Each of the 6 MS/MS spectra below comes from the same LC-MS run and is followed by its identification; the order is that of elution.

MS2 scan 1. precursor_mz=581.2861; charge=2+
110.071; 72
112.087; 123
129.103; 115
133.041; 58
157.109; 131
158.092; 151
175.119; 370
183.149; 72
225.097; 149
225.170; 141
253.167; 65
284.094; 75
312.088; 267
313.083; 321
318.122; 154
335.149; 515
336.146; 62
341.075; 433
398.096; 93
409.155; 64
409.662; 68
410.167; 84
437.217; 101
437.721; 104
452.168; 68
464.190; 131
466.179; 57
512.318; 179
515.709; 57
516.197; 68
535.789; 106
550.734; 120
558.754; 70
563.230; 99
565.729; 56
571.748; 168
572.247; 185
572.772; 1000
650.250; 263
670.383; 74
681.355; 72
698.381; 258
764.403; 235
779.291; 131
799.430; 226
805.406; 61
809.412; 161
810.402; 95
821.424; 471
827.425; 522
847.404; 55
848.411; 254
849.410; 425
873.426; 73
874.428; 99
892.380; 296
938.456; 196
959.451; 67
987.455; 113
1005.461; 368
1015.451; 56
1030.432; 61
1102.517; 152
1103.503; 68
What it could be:
1. RLLEGEEC(cam)R (very strong)
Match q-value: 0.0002
Neutral mass: 1160.558 Da
Assignments: 175.119 is y1, 335.149 is y2, 464.190 is y3, 650.250 is y5, 779.291 is y6, 892.380 is y7, 1005.461 is y8, 512.318 is b4, 698.381 is b6, 827.425 is b7, 987.455 is b8, 157.109 is y1-H2O, 158.092 is y1-NH3, 318.122 is y2-NH3, 253.167 is b2-NH3, 681.355 is b6-NH3, 809.412 is b7-H2O, 810.402 is b7-NH3, 670.383 is a6, 799.430 is a7, 572.772 is precursor-NH3++, 112.087 is imm R-NH3, 133.041 is imm C(cam)

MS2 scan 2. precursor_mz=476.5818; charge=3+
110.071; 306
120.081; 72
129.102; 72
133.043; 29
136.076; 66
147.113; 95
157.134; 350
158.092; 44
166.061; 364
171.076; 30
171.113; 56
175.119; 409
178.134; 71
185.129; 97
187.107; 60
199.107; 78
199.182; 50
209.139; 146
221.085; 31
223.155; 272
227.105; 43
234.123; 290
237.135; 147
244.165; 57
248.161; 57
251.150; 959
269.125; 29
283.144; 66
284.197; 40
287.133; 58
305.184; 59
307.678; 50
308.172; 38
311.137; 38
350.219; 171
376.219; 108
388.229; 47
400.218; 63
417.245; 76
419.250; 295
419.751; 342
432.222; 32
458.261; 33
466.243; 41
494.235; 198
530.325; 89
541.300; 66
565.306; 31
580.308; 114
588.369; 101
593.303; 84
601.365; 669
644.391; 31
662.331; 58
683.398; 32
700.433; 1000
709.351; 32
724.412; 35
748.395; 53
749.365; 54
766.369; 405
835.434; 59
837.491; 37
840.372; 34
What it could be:
1. HLGGEVSC(cam)LVAGTK (very strong)
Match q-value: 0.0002
Neutral mass: 1426.724 Da
Assignments: 147.113 is y1, 248.161 is y2, 305.184 is y3, 376.219 is y4, 588.369 is y6, 748.395 is y7, 835.434 is y8, 251.150 is b2, 308.172 is b3, 494.235 is b5, 593.303 is b6, 840.372 is b8, 129.102 is y1-H2O, 458.261 is y5-NH3, 662.331 is b7-H2O, 223.155 is a2, 466.243 is a5, 565.306 is a6, 284.197 is internal LVA, 110.071 is imm H, 133.043 is imm C(cam)
Probably mixed in: LHVAILER/2 at m/z 475.79, with 175.119 is y1, 350.219 is b3, 417.245 is y3, 601.365 is y5, 700.433 is y6, 837.491 is y7

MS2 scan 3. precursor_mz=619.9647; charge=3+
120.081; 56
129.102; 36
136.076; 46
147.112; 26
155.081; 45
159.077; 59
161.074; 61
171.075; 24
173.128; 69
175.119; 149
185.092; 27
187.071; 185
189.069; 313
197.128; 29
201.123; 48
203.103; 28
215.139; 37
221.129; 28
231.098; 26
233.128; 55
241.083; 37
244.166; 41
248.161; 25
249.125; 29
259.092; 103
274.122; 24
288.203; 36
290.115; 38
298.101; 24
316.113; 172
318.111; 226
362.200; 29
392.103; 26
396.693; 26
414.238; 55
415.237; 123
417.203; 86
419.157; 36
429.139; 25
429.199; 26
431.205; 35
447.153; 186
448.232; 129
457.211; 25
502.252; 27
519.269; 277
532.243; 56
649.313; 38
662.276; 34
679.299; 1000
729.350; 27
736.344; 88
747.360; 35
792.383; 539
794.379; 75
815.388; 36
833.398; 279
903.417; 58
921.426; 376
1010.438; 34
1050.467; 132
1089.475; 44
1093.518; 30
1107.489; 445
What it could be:
1. VTFTASTGPYPSESANTK (strong)
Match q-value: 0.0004
Neutral mass: 1856.872 Da
Assignments: 147.112 is y1, 248.161 is y2, 362.200 is y3, 649.313 is y6, 736.344 is y7, 833.398 is y8, 417.203 is y8++, 1093.518 is y10, 201.123 is b2, 129.102 is y1-H2O, 815.388 is y8-H2O, 747.360 is b8-H2O, 173.128 is a2, 120.081 is imm F, 136.076 is imm Y
Probably mixed in: MGEEIC(cam)AC(cam)IR/2 at m/z 619.77, with 175.119 is y1, 189.069 is b2, 288.203 is y2, 318.111 is b3, 447.153 is b4, 448.232 is y3, 519.269 is y4, 679.299 is y5, 792.383 is y6, 921.426 is y7, 1050.467 is y8, 1107.489 is y9

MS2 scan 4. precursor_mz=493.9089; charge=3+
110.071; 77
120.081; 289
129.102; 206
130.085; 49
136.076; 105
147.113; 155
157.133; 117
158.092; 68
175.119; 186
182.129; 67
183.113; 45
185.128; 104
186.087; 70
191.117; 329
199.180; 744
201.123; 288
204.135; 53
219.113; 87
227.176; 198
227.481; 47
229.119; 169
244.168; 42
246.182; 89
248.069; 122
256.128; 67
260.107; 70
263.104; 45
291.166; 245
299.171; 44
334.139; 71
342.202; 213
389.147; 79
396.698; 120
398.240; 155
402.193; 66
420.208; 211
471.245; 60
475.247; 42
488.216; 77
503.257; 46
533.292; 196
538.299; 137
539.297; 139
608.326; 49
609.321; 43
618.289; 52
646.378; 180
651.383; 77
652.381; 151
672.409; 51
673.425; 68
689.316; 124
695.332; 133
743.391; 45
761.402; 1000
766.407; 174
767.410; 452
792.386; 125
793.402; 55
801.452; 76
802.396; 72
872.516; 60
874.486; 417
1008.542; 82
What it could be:
1. VC(cam)LDLSPGYDNVK (strong)
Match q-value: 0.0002
Neutral mass: 1478.705 Da
Assignments: 147.113 is y1, 246.182 is y2, 475.247 is y4, 695.332 is y6, 792.386 is y7, 396.698 is y7++, 260.107 is b2, 488.216 is b4, 129.102 is y1-H2O, 130.085 is y1-NH3, 136.076 is imm Y
Probably mixed in: ILDLIESGK/2 at m/z 494.29, with 204.135 is y2, 227.176 is b2, 291.166 is y3, 342.202 is b3, 420.208 is y4, 533.292 is y5, 646.378 is y6, 761.402 is y7, 874.486 is y8

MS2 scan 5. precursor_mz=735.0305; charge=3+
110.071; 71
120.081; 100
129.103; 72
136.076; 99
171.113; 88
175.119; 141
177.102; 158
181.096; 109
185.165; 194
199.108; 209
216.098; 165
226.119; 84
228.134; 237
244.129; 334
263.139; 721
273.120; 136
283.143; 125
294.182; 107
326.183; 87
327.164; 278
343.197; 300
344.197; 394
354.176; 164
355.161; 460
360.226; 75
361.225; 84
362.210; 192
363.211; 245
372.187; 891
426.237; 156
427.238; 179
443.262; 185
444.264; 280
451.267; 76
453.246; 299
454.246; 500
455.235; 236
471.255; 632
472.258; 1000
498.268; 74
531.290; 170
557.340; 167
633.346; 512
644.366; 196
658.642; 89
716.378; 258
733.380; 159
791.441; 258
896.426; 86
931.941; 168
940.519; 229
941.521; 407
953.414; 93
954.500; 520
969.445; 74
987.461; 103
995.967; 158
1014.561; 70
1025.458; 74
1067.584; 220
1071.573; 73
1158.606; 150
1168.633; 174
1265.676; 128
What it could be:
1. LVQAEYWHDPIREDIYR (strong)
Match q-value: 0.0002
Neutral mass: 2202.070 Da
Assignments: 175.119 is y1, 451.267 is y3, 531.290 is y8++, 896.426 is y13++, 931.941 is y14++, 995.967 is y15++, 987.461 is y15-NH3++, 185.165 is a2, 110.071 is imm H, 136.076 is imm Y

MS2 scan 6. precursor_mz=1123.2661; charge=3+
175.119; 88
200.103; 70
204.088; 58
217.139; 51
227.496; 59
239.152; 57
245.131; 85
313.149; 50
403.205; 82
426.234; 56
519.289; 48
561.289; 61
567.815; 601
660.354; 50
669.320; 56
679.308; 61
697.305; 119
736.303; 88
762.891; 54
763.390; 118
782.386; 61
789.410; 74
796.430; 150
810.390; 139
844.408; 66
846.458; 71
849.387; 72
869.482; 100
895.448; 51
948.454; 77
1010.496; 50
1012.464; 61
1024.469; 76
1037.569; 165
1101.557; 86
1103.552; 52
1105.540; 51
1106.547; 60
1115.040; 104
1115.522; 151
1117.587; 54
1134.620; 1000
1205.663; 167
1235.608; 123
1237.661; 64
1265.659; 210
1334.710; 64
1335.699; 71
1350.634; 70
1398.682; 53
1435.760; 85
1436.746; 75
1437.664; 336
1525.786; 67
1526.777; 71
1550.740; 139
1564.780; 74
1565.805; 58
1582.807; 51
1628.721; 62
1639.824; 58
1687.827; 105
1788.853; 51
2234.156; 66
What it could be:
1. VRPGEGSLPLQMPSGALLETEAPPAGPAGLDLAR (strong)
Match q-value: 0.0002
Neutral mass: 3366.776 Da
Assignments: 175.119 is y1, 869.482 is y9, 1037.569 is y11, 519.289 is y11++, 1205.663 is y13, 1334.710 is y14, 1435.760 is y15, 1564.780 is y16, 796.430 is b8, 1134.620 is b11, 567.815 is b11++, 1265.659 is b12, 789.410 is b16++, 2234.156 is b22, 1117.587 is b22++, 426.234 is y9-H2O++, 239.152 is b2-NH3, 1237.661 is a12, 313.149 is internal PSGA

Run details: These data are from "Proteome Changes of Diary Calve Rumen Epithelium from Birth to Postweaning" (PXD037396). Sample species: Bos taurus. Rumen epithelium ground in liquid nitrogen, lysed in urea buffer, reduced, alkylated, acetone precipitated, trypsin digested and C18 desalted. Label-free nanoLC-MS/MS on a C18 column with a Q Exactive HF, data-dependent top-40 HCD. Recorded for this sample: strain: Holstein; material: rumen epithelium. Cleaved with trypsin. Instrument = Q Exactive HF; fragmentation = HCD.